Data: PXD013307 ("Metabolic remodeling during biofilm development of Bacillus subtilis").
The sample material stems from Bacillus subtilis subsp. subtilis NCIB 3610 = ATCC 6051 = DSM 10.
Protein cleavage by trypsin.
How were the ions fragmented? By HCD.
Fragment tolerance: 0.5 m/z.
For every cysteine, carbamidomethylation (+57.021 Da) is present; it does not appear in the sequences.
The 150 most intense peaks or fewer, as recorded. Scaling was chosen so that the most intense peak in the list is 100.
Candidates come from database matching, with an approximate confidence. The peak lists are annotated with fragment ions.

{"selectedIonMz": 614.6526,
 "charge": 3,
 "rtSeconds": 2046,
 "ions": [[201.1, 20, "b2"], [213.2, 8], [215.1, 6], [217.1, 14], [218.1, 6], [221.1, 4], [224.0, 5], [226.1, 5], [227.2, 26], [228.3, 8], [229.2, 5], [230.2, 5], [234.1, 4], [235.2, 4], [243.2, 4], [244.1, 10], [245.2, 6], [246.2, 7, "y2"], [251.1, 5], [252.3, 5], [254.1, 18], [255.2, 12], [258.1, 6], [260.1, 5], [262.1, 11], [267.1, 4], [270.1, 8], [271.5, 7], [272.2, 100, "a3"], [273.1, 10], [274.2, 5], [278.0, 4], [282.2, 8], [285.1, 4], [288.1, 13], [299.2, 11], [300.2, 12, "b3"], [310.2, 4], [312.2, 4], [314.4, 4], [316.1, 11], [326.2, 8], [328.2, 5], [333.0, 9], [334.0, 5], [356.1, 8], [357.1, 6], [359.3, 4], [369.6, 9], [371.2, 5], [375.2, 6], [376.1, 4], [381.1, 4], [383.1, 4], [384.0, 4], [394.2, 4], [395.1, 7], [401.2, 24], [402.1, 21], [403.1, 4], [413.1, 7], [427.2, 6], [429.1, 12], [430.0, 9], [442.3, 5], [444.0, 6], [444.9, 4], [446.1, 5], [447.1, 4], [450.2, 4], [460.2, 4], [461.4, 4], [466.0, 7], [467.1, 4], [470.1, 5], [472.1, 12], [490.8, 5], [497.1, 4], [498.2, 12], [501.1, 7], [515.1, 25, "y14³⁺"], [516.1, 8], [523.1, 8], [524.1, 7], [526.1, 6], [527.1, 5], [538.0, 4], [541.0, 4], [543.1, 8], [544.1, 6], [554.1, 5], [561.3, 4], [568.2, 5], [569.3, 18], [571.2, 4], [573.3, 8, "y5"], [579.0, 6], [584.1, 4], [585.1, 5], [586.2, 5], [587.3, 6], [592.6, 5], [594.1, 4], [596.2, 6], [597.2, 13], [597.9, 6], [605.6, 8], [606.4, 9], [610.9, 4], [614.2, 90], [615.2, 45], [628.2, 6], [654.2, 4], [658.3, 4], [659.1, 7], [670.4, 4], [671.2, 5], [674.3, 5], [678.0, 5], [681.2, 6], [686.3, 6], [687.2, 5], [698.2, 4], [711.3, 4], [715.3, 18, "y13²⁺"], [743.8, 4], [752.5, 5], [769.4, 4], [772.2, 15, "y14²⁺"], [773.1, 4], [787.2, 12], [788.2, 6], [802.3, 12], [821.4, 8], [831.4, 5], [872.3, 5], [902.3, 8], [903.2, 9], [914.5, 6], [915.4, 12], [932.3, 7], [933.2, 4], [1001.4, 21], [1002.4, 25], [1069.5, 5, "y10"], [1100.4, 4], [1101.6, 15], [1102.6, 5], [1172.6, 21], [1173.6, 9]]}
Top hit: SLVILCSHSGNTPETVK
How sure: 99%
Close rivals: none in contention
Elemental formula: C78H132N22O27S
Calculated monoisotopic mass: 1840.9353 Da
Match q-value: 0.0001
Species: Bacillus subtilis
Measured neutral mass: 1840.936 Da
Stretches of unproven order: S1-L2, L5-S7, H8-T12, P13-T15, V16-K17